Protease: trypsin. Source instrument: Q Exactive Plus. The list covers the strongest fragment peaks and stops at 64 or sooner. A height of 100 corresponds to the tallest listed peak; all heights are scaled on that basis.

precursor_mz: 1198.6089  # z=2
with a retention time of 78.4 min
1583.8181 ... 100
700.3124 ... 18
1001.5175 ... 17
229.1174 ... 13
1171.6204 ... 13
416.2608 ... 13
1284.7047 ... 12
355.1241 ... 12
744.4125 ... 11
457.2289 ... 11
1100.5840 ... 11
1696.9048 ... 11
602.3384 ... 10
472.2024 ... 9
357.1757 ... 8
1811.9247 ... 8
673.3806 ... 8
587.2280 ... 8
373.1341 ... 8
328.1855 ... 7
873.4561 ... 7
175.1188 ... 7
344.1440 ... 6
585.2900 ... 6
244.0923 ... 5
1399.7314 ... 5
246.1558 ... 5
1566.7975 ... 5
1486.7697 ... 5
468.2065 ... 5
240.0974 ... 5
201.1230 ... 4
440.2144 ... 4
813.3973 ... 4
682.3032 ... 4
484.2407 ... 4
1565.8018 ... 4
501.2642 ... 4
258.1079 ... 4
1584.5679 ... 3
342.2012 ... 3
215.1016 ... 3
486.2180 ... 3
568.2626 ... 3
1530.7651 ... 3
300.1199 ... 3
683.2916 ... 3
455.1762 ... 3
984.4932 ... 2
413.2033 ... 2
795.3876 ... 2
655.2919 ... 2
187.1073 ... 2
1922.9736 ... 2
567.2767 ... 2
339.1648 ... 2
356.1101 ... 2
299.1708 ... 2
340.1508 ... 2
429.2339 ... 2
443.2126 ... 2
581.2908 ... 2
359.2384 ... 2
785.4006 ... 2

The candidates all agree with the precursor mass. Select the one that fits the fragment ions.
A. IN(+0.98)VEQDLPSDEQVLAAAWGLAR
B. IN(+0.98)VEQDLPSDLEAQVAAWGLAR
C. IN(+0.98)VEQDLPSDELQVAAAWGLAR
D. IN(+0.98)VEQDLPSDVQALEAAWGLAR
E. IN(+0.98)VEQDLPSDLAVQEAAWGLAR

It is E, IN(+0.98)VEQDLPSDLAVQEAAWGLAR. The b and y ion matches total 19 for A, 20 for B, 19 for C, 20 for D and 23 for E.

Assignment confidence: very high
Fragment assignments:
  175.12 y1+
  187.11 internal N(+0.98)V-CO
  201.12 a2+
  215.10 internal N(+0.98)V
  229.12 b2+
  240.10 internal EQ-H2O
  244.09 internal QD
  246.16 y2+
  258.11 internal EQ
  299.17 internal AVQ
  300.12 internal PSD
  328.19 b3+
  339.16 internal VEQ-H2O
  344.14 internal N(+0.98)VE
  355.12 internal EQD-H2O
  357.18 internal VEQ
  359.24 y3+
  373.13 internal EQD
  413.20 internal DLPS
  416.26 y4+
  429.23 a4+
  457.23 b4+
  472.20 internal N(+0.98)VEQ
  484.24 internal PSDLA
  486.22 internal EQDL
  567.28 b5-H2O+
  568.26 b5-NH3+
  585.29 b5+
  602.34 y5+
  673.38 y6+
  682.30 b6-H2O+
  683.29 b6-NH3+
  700.31 b6+
  744.41 y7+
  785.40 a7+
  795.39 b7-H2O+
  813.40 b7+
  873.46 y8+
  984.49 y9-NH3+
  1001.52 y9+
  1100.58 y10+
  1171.62 y11+
  1284.70 y12+
  1399.73 y13+
  1486.77 y14+
  1565.80 y15-H2O+
  1566.80 y15-NH3+
  1583.82 y15+
  1696.90 y16+
  1811.92 y17+
  1922.97 y18-NH3+